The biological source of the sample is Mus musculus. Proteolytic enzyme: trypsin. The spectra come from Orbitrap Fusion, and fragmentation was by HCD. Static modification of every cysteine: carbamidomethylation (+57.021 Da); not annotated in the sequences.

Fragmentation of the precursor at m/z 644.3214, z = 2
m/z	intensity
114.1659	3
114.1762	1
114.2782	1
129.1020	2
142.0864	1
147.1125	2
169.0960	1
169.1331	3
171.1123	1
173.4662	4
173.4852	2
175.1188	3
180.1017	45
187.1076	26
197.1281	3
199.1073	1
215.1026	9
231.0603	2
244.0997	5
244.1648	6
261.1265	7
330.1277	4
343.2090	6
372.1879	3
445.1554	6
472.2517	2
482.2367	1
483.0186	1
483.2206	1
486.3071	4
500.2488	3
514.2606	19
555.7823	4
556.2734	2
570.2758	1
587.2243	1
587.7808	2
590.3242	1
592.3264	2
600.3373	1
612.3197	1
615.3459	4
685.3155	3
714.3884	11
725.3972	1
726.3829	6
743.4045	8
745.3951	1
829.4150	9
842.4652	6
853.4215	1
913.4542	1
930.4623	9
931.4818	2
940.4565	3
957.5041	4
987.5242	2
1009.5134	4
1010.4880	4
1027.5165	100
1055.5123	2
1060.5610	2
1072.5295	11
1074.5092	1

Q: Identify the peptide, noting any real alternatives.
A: IM[Oxidation]PTDK[GG]EPAR - 0.99

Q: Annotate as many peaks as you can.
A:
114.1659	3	?
114.1762	1	?
114.2782	1	?
129.1020	2	?
142.0864	1	?
147.1125	2	?
169.0960	1	int PA
169.1331	3	?
171.1123	1	int PT-CO
173.4662	4	?
173.4852	2	?
175.1188	3	y1
180.1017	45	?
187.1076	26	?
197.1281	3	b2-CH4SO
199.1073	1	int PT
215.1026	9	?
231.0603	2	?
244.0997	5	?
244.1648	6	?
261.1265	7	b2
330.1277	4	?
343.2090	6	y3
372.1879	3	int K[GG]E
445.1554	6	?
472.2517	2	y4
482.2367	1	?
483.0186	1	?
483.2206	1	?
486.3071	4	?
500.2488	3	?
514.2606	19	y8++
555.7823	4	y9-CH4SO++
556.2734	2	int PTDK[GG]
570.2758	1	?
587.2243	1	?
587.7808	2	y9++
590.3242	1	?
592.3264	2	?
600.3373	1	?
612.3197	1	parent-CH4SO++
615.3459	4	?
685.3155	3	int PTDK[GG]E
714.3884	11	y5
725.3972	1	?
726.3829	6	?
743.4045	8	?
745.3951	1	?
829.4150	9	y6
842.4652	6	?
853.4215	1	?
913.4542	1	?
930.4623	9	y7
931.4818	2	?
940.4565	3	?
957.5041	4	?
987.5242	2	?
1009.5134	4	y8-H2O
1010.4880	4	y8-NH3
1027.5165	100	y8
1055.5123	2	?
1060.5610	2	?
1072.5295	11	?
1074.5092	1	?